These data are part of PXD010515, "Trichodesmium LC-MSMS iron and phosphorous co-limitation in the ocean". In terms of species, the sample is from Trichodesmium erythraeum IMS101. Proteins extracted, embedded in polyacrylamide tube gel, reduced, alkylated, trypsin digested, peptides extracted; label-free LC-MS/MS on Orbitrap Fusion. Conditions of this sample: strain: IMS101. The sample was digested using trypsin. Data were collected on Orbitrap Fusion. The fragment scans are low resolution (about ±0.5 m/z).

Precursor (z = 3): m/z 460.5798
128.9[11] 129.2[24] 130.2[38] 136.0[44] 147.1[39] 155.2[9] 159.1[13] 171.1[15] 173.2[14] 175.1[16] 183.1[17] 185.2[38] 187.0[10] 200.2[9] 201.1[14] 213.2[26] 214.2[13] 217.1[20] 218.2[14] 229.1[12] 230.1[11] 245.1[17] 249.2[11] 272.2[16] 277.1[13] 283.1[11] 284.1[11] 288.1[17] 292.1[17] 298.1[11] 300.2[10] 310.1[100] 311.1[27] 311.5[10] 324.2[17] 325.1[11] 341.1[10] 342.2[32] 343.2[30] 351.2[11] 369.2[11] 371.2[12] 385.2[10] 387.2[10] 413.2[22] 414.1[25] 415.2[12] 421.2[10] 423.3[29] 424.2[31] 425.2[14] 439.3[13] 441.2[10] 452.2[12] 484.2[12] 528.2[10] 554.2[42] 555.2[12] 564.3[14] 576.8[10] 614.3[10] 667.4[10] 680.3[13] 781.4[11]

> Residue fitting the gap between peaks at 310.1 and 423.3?
A gap of 113.2 fits leucine or isoleucine (L/I), residue mass 113.1.

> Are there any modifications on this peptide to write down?
Modifications to report: none.

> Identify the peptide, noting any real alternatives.
LVEAADNLMIYK (prob. 0.99)

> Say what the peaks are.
[(147.1, "y_1 +K"), (310.1, "y_2 +Y"), (423.3, "y_3 +I"), (554.2, "y_4 +M"), (667.4, "y_5 +L"), (781.4, "y_6 +N"), (213.2, "b_2 +LV"), (342.2, "b_3 +E"), (413.2, "b_4 +A"), (300.2, "b_6^2 +AD"), (292.1, "y_2-H2O"), (324.2, "b_3-H2O"), (185.2, "a_2"), (385.2, "a_4"), (484.2, "b_5 or y_8^2"), (136.0, "imm. Y"), (555.2, "y_4+i")]

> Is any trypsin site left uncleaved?
No, none.

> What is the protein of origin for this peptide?
Glutamine synthetase (Tery_3834, Q10XZ7), residues 231 to 242 (shared; other genes: 1).

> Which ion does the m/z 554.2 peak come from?
m/z 554.2, ion y_4, the last 4 residues (MIYK), charge 1+.

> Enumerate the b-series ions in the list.
b2, b3, b4 and b6.